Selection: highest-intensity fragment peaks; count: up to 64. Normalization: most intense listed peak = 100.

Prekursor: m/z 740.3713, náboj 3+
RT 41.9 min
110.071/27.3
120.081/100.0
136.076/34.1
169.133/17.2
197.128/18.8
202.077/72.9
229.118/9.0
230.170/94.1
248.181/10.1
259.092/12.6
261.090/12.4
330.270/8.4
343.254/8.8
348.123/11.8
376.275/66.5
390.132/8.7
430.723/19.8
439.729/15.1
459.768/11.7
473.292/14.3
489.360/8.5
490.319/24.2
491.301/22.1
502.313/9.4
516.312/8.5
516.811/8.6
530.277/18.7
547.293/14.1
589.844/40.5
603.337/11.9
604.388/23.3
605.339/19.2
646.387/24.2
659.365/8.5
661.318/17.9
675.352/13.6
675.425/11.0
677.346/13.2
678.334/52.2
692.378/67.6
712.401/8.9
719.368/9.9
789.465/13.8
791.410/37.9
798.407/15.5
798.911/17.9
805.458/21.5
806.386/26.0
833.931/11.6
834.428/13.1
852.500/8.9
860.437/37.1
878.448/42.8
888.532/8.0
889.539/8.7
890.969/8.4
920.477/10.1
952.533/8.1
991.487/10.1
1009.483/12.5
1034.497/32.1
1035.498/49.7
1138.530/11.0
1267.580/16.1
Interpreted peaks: y2 +K[+229.1629]N = 490.319 | y3 +D = 605.339 | y4 +S = 692.378 | y5 +L = 805.458 | y6 +F = 952.533 | b3 +[+229.1629]-TES = 547.293 | b4 +M = 678.334 | b5 +I = 791.410 | b6 +S = 878.448 | b7 +M = 1009.483 | b8 +E = 1138.530 | b9 +E = 1267.580 | y2-NH3 = 473.292 | y4-NH3 = 675.352 | b6-H2O = 860.437 | b7-H2O = 991.487 | b14-NH3++ = 1035.498 | internal ESM = 348.123 | internal MEE = 390.132 | immonium F = 120.081 | cleaved tag = 230.170
Candidates, best first:
- [+229.1629]-TESMISMEEFLSDK[+229.1629]N [0.99]
PTMs: a TMT 6/10/11-plex tag on the N-terminus and a TMT 6/10/11-plex tag on K14 | Mass error: +0.8 ppm | Matched intensity: 47% | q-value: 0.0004 | Residues whose order the peaks leave open: T1-S3, K14-N15

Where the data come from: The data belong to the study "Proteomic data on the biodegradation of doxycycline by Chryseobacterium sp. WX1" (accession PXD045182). The sample derives from Chryseobacterium sp. P567. Recorded for this sample: strain: WX1; material: cells; time: 24 h; medium: doxycycline degradation medium. The protease here was trypsin. Fragmentation by HCD; spectra measured on Orbitrap Exploris 480.